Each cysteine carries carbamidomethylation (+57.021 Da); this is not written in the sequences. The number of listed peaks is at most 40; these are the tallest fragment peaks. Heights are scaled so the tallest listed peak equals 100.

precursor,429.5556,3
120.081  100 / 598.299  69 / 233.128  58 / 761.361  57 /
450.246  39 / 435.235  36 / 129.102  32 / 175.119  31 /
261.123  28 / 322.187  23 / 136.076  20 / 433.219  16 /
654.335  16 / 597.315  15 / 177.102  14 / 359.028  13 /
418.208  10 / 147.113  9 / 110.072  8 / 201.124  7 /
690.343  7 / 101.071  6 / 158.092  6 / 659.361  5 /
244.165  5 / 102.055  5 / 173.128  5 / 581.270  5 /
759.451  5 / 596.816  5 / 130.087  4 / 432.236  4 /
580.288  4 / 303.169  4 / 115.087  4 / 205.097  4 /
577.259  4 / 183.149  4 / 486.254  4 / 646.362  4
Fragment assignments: 175.12 is y1 +R | 322.19 is y2 +F | 450.25 is y3 +Q | 597.32 is y4 +F | 654.34 is y5 +G | 486.25 is b4 | 690.34 is b6 +FG | 158.09 is y1-NH3 | 432.24 is y3-H2O | 433.22 is y3-NH3 | 580.29 is y4-NH3 | 101.07 is imm. Q | 102.06 is imm. E | 120.08 is imm. F
Call: IKEDFGFQFR
ID confidence: very strong
PTMs: none
Error: -0.4 ppm
Share of listed intensity explained: 40%
Cleavages seen: 6 of 9
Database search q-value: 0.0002
Observed mass: 1285.645 Da
Residues whose order the peaks leave open: I1-D4

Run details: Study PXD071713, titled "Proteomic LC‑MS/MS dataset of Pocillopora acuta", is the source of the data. The sample comes from Pocillopora acuta. Sample details: material: whole larvae (pool of 10); time: stage 4 settler. Cleaved with trypsin. For these measurements the instrument was Q Exactive HF and fragmentation was done by HCD.